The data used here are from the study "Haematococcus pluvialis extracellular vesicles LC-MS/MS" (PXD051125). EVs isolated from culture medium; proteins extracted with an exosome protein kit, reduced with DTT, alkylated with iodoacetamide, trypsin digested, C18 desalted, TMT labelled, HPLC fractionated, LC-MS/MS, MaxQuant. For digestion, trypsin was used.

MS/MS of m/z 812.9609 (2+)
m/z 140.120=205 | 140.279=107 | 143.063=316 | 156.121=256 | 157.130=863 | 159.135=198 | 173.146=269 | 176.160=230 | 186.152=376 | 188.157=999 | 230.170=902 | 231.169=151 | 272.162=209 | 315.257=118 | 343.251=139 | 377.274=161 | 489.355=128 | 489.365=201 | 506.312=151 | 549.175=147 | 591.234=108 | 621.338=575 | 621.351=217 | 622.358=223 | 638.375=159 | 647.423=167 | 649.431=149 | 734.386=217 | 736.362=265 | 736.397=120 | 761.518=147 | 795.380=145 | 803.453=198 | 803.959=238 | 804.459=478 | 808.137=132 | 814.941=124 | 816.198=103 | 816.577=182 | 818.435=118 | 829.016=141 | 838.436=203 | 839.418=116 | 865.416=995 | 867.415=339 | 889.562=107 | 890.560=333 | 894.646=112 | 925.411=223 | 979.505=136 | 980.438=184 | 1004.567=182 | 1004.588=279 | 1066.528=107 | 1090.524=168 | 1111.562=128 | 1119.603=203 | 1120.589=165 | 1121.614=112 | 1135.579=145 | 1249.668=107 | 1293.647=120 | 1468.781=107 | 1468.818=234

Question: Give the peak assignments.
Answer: 489.355 (y2) | 647.423 (y4) | 889.562 (y6) | 1004.588 (y7) | 1119.603 (y8) | 343.251 (b1) | 506.312 (b2) | 621.351 (b3) | 736.362 (b4) | 865.416 (b5) | 1249.668 (b9) | 315.257 (a1) | 803.959 (prec-18^2) | 804.459 (prec-17^2) | 230.170 (cleaved tag)

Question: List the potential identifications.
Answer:
* [TMT6plex]-LYDDELSAIK[TMT6plex] 0.99

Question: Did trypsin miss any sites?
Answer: None were missed.